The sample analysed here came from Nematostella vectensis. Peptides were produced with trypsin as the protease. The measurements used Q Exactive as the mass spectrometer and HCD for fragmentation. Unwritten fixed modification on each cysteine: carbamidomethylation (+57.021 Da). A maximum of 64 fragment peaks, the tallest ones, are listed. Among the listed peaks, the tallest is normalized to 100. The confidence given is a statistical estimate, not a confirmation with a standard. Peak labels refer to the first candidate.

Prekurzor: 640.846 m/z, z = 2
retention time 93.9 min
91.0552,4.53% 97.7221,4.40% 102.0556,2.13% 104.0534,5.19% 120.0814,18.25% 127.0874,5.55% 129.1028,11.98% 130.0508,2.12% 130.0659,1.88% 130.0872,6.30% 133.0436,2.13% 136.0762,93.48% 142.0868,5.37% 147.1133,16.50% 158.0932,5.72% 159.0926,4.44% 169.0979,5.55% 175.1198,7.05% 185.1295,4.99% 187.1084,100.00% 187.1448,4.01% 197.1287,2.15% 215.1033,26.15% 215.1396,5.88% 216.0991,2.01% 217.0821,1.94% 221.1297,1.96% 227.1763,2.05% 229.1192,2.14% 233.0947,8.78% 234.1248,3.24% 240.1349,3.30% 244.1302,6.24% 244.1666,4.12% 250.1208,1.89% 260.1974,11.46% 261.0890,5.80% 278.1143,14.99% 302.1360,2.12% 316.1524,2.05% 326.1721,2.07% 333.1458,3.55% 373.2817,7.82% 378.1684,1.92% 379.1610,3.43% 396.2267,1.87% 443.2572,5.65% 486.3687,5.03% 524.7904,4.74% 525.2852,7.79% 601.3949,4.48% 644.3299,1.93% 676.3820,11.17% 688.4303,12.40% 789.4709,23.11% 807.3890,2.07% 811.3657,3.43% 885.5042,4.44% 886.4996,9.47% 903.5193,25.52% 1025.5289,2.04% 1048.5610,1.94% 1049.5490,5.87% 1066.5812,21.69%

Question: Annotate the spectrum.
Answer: {"147.1133": "y1", "260.1974": "y2", "373.2817": "y3", "486.3687": "y4", "601.3949": "y5", "688.4303": "y6", "789.4709": "y7", "903.5193": "y8", "1066.5812": "y9", "215.1033": "b2", "378.1684": "b3", "129.1028": "y1-H2O", "130.0872": "y1-NH3", "885.5042": "y8-H2O", "886.4996": "y8-NH3", "443.2572": "y8-H2O++", "1048.5610": "y9-H2O", "1049.5490": "y9-NH3", "524.7904": "y9-H2O++", "525.2852": "y9-NH3++", "187.1084": "a2", "216.0991": "int NT", "227.1763": "int II", "229.1192": "int DI", "250.1208": "int YN-CO", "278.1143": "int YN", "316.1524": "int SDI", "379.1610": "int YNT", "136.0762": "Y immonium"}

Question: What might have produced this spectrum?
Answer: DVYNTSDIILK
Certainty: 0.99